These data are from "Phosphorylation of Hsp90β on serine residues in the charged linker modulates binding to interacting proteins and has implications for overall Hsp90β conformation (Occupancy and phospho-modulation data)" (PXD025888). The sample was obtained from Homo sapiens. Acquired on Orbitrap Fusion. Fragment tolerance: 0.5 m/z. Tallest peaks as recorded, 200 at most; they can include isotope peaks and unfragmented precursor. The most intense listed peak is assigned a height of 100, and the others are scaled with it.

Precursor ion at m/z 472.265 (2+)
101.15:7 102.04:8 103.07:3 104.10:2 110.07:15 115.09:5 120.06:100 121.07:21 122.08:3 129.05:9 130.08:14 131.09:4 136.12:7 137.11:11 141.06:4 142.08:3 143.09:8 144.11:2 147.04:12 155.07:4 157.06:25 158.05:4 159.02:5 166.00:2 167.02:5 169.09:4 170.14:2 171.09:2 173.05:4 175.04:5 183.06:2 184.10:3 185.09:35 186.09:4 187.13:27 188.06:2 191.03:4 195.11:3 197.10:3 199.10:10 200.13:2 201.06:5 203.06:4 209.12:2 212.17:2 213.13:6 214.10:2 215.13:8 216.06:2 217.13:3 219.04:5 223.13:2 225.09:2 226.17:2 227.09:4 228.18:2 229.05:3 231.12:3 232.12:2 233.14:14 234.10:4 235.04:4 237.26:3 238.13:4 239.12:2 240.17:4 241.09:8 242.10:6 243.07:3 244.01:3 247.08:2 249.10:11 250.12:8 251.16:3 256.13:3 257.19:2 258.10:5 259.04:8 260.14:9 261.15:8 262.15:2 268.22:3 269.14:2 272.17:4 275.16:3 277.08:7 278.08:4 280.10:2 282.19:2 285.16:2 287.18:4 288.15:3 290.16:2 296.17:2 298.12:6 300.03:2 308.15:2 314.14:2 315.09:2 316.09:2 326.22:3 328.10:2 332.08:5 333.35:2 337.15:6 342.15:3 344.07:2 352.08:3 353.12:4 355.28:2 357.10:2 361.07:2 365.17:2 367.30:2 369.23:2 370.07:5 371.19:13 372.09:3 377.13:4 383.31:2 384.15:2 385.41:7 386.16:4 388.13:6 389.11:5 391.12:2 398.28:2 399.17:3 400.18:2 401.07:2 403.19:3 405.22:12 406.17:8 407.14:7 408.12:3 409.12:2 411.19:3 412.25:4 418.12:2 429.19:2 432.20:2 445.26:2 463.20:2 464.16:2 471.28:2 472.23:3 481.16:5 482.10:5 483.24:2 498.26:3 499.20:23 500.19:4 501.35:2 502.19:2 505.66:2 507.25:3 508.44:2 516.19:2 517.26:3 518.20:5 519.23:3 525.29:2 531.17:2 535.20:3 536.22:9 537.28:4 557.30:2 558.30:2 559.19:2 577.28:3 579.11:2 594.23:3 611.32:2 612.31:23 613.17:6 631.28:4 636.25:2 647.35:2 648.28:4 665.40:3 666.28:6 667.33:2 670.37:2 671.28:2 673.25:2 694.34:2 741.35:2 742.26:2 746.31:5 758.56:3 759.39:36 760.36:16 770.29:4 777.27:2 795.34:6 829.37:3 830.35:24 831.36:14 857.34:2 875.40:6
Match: IAFLQGER[+10.0083]
Probability correct: 0.99
Modified residues: a heavy SILAC label on R8
Calculated mass: 942.5162 Da
Bonds covered: 5 of 7
Neutral mass: 942.515 Da
Peak labels: y3 371.19; y4 499.20; y5 612.31; y6 759.39; y7 830.35; b4 445.26; y4-H2O++ 241.09; a2 157.06; y1 or b2 185.09; F immonium 120.06; y3 13C 372.09; y4 13C 500.19; y5 13C 613.17; y6 13C 760.36; y7 13C 831.36